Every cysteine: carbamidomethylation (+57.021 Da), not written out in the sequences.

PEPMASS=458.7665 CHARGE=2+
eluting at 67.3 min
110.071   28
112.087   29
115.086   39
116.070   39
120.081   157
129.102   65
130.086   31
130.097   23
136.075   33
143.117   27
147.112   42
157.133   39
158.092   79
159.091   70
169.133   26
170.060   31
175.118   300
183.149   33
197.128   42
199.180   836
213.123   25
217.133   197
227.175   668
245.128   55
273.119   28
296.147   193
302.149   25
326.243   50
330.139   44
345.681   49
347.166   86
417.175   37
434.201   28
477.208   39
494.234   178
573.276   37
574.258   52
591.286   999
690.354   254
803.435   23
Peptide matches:
1. LLVPFGDR (0.99)
Precursor error: +0.7 ppm; Matched intensity: 89%; Bond coverage: 6 of 7; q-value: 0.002; Neutral mass: 915.518 Da; Order taken from the database: G6-D7
What each peak is:
110.071   28 (?)
112.087   29 (imm R-NH3)
115.086   39 (?)
116.070   39 (?)
120.081   157 (imm F)
129.102   65 (?)
130.086   31 (?)
130.097   23 (?)
136.075   33 (?)
143.117   27 (?)
147.112   42 (?)
157.133   39 (?)
158.092   79 (y1-NH3)
159.091   70 (?)
169.133   26 (internal VP-CO)
170.060   31 (?)
175.118   300 (y1)
183.149   33 (?)
197.128   42 (internal VP)
199.180   836 (a2)
213.123   25 (?)
217.133   197 (internal PF-CO)
227.175   668 (b2)
245.128   55 (internal PF)
273.119   28 (y2-NH3)
296.147   193 (y5++)
302.149   25 (internal PFG)
326.243   50 (b3)
330.139   44 (y3-NH3)
345.681   49 (y6++)
347.166   86 (y3)
417.175   37 (internal PFGD)
434.201   28 (?)
477.208   39 (y4-NH3)
494.234   178 (y4)
573.276   37 (y5-H2O)
574.258   52 (y5-NH3)
591.286   999 (y5)
690.354   254 (y6)
803.435   23 (y7)

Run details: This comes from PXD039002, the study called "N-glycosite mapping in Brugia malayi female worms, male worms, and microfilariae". The sample was prepared from Brugia malayi. Experimental condition: material: microfilariae; time: microfilariae; treatment: PNGase F deglycosylation in 18O water; extract: total tryptic peptides (no enrichment). Digestion of the proteins employed trypsin. Instrument used: Q Exactive. Fragmentation used: HCD.